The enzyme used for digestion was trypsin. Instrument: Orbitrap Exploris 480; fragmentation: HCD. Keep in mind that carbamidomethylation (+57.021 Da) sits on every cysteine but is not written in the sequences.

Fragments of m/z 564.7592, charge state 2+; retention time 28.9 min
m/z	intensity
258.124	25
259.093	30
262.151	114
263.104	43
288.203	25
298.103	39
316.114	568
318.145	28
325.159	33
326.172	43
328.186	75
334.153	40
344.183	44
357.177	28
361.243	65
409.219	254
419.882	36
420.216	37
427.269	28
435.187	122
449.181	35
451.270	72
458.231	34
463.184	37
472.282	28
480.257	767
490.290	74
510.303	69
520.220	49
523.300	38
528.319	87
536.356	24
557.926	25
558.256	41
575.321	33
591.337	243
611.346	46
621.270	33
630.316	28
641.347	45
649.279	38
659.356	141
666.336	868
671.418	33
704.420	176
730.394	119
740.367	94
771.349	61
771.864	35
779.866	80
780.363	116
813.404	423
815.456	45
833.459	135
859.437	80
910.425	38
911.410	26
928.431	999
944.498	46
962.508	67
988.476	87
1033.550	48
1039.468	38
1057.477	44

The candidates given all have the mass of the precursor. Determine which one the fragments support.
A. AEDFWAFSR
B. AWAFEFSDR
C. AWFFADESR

Best fit: A
Tally of matched b and y ions: 9 for A, 2 for B and 3 for C.

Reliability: near certain
Annotation:
  262.15 y2
  409.22 y3
  480.26 y4
  666.34 y5
  813.40 y6
  928.43 y7
  1057.48 y8
  316.11 b3
  463.18 b4
  325.16 y5-NH3(2+)
  910.43 y7-H2O
  911.41 y7-NH3
  1039.47 y8-H2O
  298.10 b3-H2O
  435.19 a4
  258.12 int. WA
  263.10 int. DF
  334.15 int. FW
  449.18 int. DFW
  520.22 int. DFWA
Probable second peptide in the scan: KANLTMAEELTELTK (3+, m/z 564.64): y3 361.24, b4 427.27, y4 490.29, y5 591.34, b6 659.36, y6 704.42, b7 730.39, y7 833.46, b8 859.44, y8 962.51, b9 988.48